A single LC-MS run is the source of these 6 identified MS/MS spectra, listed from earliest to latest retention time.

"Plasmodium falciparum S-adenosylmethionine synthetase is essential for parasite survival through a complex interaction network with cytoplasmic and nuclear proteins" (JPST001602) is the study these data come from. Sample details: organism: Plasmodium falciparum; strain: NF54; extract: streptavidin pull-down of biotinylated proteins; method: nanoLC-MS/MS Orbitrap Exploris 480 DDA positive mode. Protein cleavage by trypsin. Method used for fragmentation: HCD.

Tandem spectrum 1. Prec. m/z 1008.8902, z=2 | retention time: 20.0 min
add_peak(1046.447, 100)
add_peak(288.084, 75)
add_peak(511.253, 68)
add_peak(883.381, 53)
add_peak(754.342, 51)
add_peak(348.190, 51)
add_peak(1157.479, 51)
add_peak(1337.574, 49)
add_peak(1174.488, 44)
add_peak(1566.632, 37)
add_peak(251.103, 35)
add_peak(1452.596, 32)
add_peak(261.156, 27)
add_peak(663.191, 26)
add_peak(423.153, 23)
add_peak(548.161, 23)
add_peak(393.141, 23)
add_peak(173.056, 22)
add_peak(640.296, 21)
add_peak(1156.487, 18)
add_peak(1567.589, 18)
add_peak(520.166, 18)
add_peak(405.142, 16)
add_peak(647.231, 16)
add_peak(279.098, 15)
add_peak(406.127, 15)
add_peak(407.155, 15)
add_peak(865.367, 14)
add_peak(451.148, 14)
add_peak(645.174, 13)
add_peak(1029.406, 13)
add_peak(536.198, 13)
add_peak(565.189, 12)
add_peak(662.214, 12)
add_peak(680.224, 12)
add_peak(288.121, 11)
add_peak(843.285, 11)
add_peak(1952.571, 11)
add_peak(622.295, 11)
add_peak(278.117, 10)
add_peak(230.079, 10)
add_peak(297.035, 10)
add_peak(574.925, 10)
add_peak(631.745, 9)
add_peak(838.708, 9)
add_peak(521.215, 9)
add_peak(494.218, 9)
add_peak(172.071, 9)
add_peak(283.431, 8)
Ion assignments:
261.156 → y2
348.190 → y3
511.253 → y4
640.296 → y5
754.342 → y6
883.381 → y7
1046.447 → y8
1174.488 → y9
1337.574 → y10
1452.596 → y11
1566.632 → y12
865.367 → y13++
173.056 → b2
288.084 → b3
451.148 → b4
565.189 → b5
680.224 → b6
843.285 → b7
494.218 → y4-NH3
622.295 → y5-H2O
1029.406 → y8-NH3
1156.487 → y9-H2O
1157.479 → y9-NH3
548.161 → b5-NH3
662.214 → b6-H2O
663.191 → b6-NH3
423.153 → a4
230.079 → int. ND
251.103 → int. YS
278.117 → int. YN
279.098 → int. DY
393.141 → int. DYN
407.155 → int. DYQ
536.198 → int. YENE
Plausible peptides:
1) GDDYNDYQYENEYSNK (99%)
Mods: none | Molecular formula: C86H113N21O36 | Bond coverage: 13 of 15

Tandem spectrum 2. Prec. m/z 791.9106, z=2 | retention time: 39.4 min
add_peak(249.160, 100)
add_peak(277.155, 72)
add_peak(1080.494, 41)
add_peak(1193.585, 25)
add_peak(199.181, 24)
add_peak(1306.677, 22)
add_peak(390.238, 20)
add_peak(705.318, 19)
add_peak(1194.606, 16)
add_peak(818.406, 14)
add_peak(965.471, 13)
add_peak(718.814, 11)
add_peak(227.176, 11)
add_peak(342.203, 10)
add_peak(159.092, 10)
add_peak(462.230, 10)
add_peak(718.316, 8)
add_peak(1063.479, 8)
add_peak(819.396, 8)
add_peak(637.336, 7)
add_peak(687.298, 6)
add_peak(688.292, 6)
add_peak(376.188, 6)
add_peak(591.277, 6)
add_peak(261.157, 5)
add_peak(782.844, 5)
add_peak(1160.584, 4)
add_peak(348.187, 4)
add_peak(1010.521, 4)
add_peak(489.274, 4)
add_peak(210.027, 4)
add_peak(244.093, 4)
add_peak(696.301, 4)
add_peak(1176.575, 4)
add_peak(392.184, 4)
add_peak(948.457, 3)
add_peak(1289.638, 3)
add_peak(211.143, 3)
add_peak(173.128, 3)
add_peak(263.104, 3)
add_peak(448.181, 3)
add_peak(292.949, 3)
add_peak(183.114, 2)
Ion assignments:
261.157 → y2
348.187 → y3
462.230 → y4
591.277 → y5
705.318 → y6
818.406 → y7
965.471 → y8
1080.494 → y9
1193.585 → y10
1306.677 → y11
277.155 → b2
390.238 → b3
687.298 → y6-H2O
688.292 → y6-NH3
948.457 → y8-NH3
1063.479 → y9-NH3
1176.575 → y10-NH3
1289.638 → y11-NH3
249.160 → a2
199.181 → int. IL-CO
227.176 → int. IL
244.093 → int. NE
263.104 → int. DF
342.203 → int. LID
376.188 → int. IDF
489.274 → int. LIDF
Plausible peptides:
1) YILIDFLNENSNK (99%)
Mods: none | Molecular formula: C72H111N17O23 | Bond coverage: 10 of 12

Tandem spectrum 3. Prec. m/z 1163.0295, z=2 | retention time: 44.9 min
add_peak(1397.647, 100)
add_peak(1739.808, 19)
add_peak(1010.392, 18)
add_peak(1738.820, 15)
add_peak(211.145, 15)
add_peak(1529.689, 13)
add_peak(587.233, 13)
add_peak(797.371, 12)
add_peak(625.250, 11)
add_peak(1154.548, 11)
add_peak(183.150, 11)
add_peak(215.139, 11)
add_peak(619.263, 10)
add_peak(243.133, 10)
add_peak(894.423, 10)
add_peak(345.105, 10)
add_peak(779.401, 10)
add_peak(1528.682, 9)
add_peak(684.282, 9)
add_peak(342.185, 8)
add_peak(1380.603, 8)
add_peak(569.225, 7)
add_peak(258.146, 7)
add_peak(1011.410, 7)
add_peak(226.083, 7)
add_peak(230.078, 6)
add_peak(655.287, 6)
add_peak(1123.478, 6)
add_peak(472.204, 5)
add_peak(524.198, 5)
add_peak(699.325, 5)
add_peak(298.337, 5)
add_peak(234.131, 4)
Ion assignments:
779.401 → y6
894.423 → y7
1397.647 → y11
699.325 → y11++
1528.682 → y12
1738.820 → y14
243.133 → b2
472.204 → b4
587.233 → b5
684.282 → b6
797.371 → b7
258.146 → y2-NH3
1380.603 → y11-NH3
569.225 → b5-H2O
215.139 → a2
183.150 → int. PL-CO
211.145 → int. PL
230.078 → int. ND
342.185 → int. PLM
345.105 → int. NDD
1529.689 → y12 13C
Plausible peptides:
1) IENDDPLMPFMQDFEDIQK (90%)
Mods: none | Molecular formula: C102H153N23O35S2 | Bond coverage: 8 of 18

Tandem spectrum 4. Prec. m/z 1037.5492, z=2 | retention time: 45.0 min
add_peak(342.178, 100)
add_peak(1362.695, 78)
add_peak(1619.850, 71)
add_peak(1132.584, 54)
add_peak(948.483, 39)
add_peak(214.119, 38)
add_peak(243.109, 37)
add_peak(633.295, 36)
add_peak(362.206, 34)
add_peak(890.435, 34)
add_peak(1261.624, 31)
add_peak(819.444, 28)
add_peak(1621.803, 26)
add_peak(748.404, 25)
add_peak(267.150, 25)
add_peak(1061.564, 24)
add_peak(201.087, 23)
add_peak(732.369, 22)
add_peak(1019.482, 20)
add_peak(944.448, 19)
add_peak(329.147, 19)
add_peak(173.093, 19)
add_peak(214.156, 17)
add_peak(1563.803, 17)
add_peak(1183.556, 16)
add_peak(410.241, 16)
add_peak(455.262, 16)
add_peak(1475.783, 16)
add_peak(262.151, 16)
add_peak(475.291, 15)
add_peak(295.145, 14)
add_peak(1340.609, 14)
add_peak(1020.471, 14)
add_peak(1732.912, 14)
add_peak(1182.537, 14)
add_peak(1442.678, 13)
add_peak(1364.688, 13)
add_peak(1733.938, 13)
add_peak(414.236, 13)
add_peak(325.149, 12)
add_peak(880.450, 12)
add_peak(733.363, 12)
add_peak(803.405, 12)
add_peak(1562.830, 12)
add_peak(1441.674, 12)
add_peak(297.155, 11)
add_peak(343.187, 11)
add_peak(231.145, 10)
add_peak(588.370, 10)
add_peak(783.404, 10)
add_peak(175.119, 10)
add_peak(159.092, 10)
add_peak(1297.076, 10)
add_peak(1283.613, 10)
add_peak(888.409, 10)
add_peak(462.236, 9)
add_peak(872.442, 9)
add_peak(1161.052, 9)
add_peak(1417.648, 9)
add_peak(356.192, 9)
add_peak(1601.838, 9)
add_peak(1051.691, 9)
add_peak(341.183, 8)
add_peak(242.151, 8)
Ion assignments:
362.206 → y3
475.291 → y4
588.370 → y5
748.404 → y6
819.444 → y7
948.483 → y8
1061.564 → y9
1132.584 → y10
1261.624 → y11
1362.695 → y12
1475.783 → y13
1562.830 → y14
1619.850 → y15
1732.912 → y16
214.119 → b2
342.178 → b3
455.262 → b4
1601.838 → y15-H2O
325.149 → b3-NH3
173.093 → int. EA-CO
201.087 → int. EA
214.156 → int. QI-CO
242.151 → int. QI
243.109 → int. NQ
356.192 → int. NQI
Plausible peptides:
1) VNQIGSITEAIEAC[Carbamidomethyl]LLSQK (99%)
Mods: carbamidomethylation on C14 | Molecular formula: C88H152N24O31S | Bond coverage: 15 of 18

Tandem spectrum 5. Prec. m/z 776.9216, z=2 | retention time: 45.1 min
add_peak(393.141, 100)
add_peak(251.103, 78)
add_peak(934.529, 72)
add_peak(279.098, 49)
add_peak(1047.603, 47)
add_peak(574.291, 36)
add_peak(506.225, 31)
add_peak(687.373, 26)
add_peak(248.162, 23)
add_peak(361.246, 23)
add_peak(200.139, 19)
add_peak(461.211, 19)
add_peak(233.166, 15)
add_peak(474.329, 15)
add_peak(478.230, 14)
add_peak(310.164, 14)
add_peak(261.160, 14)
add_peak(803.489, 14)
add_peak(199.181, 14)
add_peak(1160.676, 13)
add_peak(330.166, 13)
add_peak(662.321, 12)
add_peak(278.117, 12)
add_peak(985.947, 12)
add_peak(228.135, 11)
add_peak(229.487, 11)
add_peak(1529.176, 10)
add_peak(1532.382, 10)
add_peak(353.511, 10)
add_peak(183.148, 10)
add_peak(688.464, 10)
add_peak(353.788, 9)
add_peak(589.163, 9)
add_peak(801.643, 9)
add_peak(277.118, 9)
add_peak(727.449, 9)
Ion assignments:
248.162 → y2
361.246 → y3
474.329 → y4
688.464 → y6
803.489 → y7
934.529 → y8
1047.603 → y9
279.098 → b2
393.141 → b3
506.225 → b4
251.103 → a2
478.230 → a4
200.139 → int. NL-CO
228.135 → int. NL
330.166 → int. DTL
Plausible peptides:
1) DYNLIMDTLILTK (99%)
Mods: none | Molecular formula: C70H117N15O22S | Bond coverage: 9 of 12

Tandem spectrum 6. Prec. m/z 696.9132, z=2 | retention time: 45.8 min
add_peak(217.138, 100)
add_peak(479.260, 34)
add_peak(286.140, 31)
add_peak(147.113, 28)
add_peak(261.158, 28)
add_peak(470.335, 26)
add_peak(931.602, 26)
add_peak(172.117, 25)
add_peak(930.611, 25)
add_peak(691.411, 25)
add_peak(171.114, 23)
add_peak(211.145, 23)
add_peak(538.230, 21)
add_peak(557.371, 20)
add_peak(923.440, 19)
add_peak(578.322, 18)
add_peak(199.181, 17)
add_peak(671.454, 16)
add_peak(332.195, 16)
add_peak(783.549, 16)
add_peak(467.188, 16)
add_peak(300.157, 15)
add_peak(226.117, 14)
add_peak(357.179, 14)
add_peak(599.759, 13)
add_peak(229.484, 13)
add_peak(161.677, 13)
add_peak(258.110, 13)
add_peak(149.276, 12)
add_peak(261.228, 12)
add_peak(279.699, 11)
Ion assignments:
147.113 → y1
470.335 → y4
557.371 → y5
783.549 → y7
930.611 → y8
171.114 → b2
Plausible peptides:
1) GLYEFLLSPIIK (99%)
Mods: none | Molecular formula: C69H109N13O17 | Bond coverage: 6 of 11